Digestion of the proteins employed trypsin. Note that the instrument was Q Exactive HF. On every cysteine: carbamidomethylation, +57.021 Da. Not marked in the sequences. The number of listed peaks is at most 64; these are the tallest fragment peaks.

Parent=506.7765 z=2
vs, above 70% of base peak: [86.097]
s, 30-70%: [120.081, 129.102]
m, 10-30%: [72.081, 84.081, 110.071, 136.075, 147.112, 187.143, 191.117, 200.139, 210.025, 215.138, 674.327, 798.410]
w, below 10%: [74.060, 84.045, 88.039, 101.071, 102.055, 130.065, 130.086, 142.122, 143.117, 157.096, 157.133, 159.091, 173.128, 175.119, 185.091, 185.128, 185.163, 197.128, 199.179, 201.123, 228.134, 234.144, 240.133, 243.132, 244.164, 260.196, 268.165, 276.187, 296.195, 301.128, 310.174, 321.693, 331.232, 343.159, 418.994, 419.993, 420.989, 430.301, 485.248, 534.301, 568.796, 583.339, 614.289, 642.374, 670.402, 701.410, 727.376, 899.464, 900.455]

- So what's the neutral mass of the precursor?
  Evaluating 2 × (m/z − 1.00728) gives 1011.538 Da.

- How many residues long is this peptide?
  Peptide length = 8 residues.

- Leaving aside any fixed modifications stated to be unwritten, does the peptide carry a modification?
  None.

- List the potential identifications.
  ITAIEFYR
Certainty: high, 99%

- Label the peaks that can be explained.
  y1+ +R = 175.119, y3+ +FY = 485.248, y4+ +E = 614.289, y5+ +I = 727.376, y6+ +A = 798.410, y7+ +T = 899.464, b2+ +IT = 215.138, b2-H2O+ = 197.128, b3-H2O+ = 268.165, a2+ = 187.143, internal-AI-CO = 157.133, internal-AI = 185.128, internal-IE = 243.132, imm. T = 74.060, imm. E-H2O = 84.045, imm. L/I = 86.097, imm. E = 102.055, imm. F = 120.081, imm. Y = 136.075

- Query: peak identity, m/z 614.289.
  m/z 614.289 is identified as y4+, representing the last 4 residues (EFYR), charge 1+.

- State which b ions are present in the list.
  b2.

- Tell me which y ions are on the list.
  y1, y3, y4, y5, y6 and y7.